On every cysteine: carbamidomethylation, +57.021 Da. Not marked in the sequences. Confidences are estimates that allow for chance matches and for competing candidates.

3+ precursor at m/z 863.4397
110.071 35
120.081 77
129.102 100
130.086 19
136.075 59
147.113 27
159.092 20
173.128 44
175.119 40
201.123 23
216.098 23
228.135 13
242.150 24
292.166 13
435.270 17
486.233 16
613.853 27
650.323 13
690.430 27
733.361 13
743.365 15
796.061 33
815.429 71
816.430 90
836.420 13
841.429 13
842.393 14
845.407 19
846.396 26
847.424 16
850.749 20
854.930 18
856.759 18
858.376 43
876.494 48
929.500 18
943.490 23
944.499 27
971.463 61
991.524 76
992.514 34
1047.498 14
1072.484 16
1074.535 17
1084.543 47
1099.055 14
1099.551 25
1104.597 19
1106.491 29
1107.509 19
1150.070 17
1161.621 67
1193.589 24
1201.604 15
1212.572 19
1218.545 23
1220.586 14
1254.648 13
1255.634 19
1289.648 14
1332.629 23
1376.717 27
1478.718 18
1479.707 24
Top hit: FAHTNSEALLQSQGIDGEGVVLFR, probability 0.99
Theoretical neutral mass: 2587.3031 Da
Mass error: -2.2 ppm
Intensity explained: 33%
Backbone bonds with an ion: 12 of 23
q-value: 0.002
Precursor neutral mass: 2587.297 Da
Residues the ladder does not order: F1-A8, G17-E18, G19-V21, L22-F23
Matched peaks: 175.119: y1, 435.270: y3, 690.430: y6, 876.494: y8, 991.524: y9, 1104.597: y10, 1161.621: y11, 1376.717: y13, 858.376: b8, 971.463: b9, 486.233: b9^2, 1084.543: b10, 650.323: b12^2, 110.071: immonium H, 120.081: immonium F

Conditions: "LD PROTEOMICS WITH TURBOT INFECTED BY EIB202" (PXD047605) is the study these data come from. Derived from Scophthalmus maximus. The sample: material: liver lipid droplets; time: 48 hours post-injection; treatment: PBS injection (control). Enzyme used for proteolysis: trypsin. The fragmentation method was HCD, and the measurements were made on Q Exactive HF.